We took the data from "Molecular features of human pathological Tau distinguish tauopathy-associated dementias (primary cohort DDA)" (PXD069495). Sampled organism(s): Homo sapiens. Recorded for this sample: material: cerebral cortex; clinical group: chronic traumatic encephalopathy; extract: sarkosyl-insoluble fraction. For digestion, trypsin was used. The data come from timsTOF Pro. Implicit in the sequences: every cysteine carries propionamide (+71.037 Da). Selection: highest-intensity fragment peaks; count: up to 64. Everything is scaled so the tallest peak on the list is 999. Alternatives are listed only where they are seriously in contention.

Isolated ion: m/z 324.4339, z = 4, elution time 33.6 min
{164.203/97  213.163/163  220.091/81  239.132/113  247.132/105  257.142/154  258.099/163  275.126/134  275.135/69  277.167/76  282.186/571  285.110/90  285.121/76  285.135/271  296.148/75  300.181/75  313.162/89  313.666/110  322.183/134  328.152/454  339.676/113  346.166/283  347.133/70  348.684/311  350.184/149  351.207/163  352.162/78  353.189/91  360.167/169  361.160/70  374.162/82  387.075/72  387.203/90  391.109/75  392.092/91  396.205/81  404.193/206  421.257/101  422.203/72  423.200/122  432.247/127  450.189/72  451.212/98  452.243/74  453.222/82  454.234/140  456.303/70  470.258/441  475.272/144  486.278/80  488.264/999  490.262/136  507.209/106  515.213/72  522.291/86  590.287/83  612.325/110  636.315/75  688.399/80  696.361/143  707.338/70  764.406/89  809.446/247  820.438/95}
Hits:
- LVCVLAHHFGK (99%)
Modifications: only the fixed ones; Calculated monoisotopic mass: 1293.7016 Da; Precursor mass error: +3.8 ppm; Intensity explained: 29%; Bonds covered: 7 of 10; Organism: Homo sapiens; Neutral mass: 1293.706 Da; Termini: one end was not made by the enzyme
Explained peaks:
* 213.163 = b2
* 313.162 = y5²⁺
* 346.166 = internal AHH
* 348.684 = y6²⁺
* 351.207 = y3
* 387.203 = b3
* 421.257 = internal VLAH
* 486.278 = b4
* 488.264 = y4
* 696.361 = y6
* 809.446 = y7